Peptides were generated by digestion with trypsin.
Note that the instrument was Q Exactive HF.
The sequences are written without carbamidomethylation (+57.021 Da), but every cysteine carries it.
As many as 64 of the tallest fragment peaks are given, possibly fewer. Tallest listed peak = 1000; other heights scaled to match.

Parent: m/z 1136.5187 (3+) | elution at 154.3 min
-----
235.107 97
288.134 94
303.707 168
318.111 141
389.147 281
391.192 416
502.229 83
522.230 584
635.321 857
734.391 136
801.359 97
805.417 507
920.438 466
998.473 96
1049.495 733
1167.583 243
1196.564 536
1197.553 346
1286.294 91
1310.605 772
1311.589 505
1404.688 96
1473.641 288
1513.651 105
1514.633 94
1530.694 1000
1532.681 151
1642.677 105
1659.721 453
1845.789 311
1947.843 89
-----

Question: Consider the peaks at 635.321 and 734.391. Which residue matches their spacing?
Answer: With a residue mass of 99.068, valine (V) matches the gap of 99.070.

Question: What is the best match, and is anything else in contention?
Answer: GEMALGQNPVVAYMTWEGYNFEDAVIMSER
Probability: 99%

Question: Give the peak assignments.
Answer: 235.107 = int AY | 288.134 = int TW | 318.111 = b3 | 389.147 = b4 | 391.192 = y3 | 502.229 = b5 | 522.230 = y4 | 635.321 = y5 | 734.391 = y6 | 801.359 = b8 | 805.417 = y7 | 920.438 = y8 | 1049.495 = y9 | 1167.583 = b12 | 1196.564 = y10 | 1310.605 = y11 | 1473.641 = y12 | 1513.651 = y13-NH3 | 1530.694 = y13 | 1642.677 = y14-NH3 | 1659.721 = y14 | 1845.789 = y15

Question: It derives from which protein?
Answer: DNA-directed RNA polymerase subunit beta (rpoB, Q8DS46), residues 747 to 776.

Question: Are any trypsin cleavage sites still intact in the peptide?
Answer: Zero.

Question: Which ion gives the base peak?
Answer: The peak at m/z 1530.694 comes from y13, that is, the last 13 residues (GYNFEDAVIMSER), charge 1+.

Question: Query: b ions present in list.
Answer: b3, b4, b5, b8 and b12.